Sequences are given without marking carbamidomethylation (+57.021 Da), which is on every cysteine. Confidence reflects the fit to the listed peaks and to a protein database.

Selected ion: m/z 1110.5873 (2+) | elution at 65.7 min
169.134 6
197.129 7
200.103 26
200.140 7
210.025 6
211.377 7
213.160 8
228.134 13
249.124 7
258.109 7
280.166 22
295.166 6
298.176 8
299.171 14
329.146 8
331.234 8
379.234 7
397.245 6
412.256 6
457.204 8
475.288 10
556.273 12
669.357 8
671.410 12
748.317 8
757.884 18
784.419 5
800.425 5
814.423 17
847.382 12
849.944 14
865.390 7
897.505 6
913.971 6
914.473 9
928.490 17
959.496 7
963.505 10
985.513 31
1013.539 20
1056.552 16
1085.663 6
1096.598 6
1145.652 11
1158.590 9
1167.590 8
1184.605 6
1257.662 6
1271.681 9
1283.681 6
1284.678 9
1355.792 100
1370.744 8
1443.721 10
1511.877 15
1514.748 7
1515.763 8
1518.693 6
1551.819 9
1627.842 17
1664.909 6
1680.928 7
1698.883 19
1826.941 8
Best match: AQEQVLSTRPFADALAQVLY (99%)
PTMs: none | Formula: C100H158N26O31 | Calculated mass: 2219.1586 Da | Share of listed intensity explained: 37% | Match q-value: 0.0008 | Protein match: ATP synthase gamma chain (atpG, P17253) | Location: 35-54 | Taxon: Synechocystis sp.
Labelled peaks: b2 = 200.103 | b9 = 1013.539 | b16 = 1698.883 | b14(2+) = 757.884 | b15 = 1627.842 | b15(2+) = 814.423 | b16(2+) = 849.944 | internal AQV = 299.171 | b5 = 556.273 | b13 = 1443.721 | y14 = 1551.819 | b17(2+) isotope = 914.473 | b4 = 457.204 | b3 = 329.146 | b17 = 1826.941 | b6 = 669.357 | b14 isotope = 1515.763 | internal ADA = 258.109 | b14 = 1514.748 | b11 = 1257.662 | y15 = 1664.909 | internal LAQV = 412.256 | y2 = 295.166 | b17(2+) = 913.971

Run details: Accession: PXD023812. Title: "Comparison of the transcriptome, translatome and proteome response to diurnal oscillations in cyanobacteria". Sample source (organism): Synechocystis sp. PCC 6803 substr. GT-I. Conditions of this sample: strain: PCC 6803 substrain GT-I; material: cells; medium: BG-11; setting: turbidostat photobioreactor, artificial day-night light regime, 7% CO2. The digestion used trypsin. Instrument: Q Exactive HF, HCD.